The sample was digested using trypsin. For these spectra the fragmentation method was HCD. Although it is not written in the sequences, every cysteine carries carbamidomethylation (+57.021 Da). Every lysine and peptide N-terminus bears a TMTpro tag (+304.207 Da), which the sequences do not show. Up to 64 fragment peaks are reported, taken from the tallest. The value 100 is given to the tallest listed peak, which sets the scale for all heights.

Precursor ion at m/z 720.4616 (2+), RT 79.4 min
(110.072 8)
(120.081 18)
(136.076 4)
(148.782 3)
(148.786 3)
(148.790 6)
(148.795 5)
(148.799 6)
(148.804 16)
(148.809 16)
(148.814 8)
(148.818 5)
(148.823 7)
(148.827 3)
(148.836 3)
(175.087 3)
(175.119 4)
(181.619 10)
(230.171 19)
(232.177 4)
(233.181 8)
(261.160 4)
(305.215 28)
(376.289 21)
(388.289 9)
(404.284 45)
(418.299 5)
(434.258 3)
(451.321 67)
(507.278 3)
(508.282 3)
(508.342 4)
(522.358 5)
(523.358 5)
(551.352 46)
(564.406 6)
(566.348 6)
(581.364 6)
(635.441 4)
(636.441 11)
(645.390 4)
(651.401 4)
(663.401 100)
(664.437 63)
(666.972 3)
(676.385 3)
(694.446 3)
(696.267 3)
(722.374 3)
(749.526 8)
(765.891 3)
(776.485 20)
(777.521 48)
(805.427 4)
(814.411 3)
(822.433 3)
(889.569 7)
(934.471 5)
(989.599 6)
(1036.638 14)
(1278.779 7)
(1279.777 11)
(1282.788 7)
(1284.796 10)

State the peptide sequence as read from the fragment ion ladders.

The precursor at m/z 720.4616, charge 2+, has a neutral mass of 1438.909 Da.

Take water plus a proton (19.018) as the start and read the y series from the C-terminus:
y1 451.321: +432.303 = K(+304.21)
y2 566.348: +115.027 = D
y3 663.401: +97.053 = P
y4 776.485: +113.084 = L/I
y5 889.569: +113.084 = L/I
y6 1036.638: +147.069 = F
The whole peptide (MH+) lies 403.28 above the last y ion, matching V with the terminal +304.21

b series, N-terminal residue first, counted from a proton (1.007):
b1 404.284: +403.277 = V with the terminal +304.21
b2 551.352: +147.068 = F
b3 664.437: +113.085 = L/I
b4 777.521: +113.084 = L/I
b6 989.599: +212.078 = maybe D + P; order not shown
What is left from the last b ion to MH+ less water: 432.31 = K(+304.21)

The peptide comes out as VFLLPDK, calculated mass 1438.904 Da. Note that the steps do not separate L from I.

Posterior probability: 0.99
Annotated peaks:
663.401 y3
451.321 y1
664.437 b3
777.521 b4
551.352 b2
404.284 b1
305.215 intact tag
376.289 a1
776.485 y4
120.081 immonium F
1036.638 y6
636.441 a3
749.526 a4
889.569 y5
989.599 b6
566.348 y2
523.358 a2
645.390 y3-H2O
261.160 int(FL)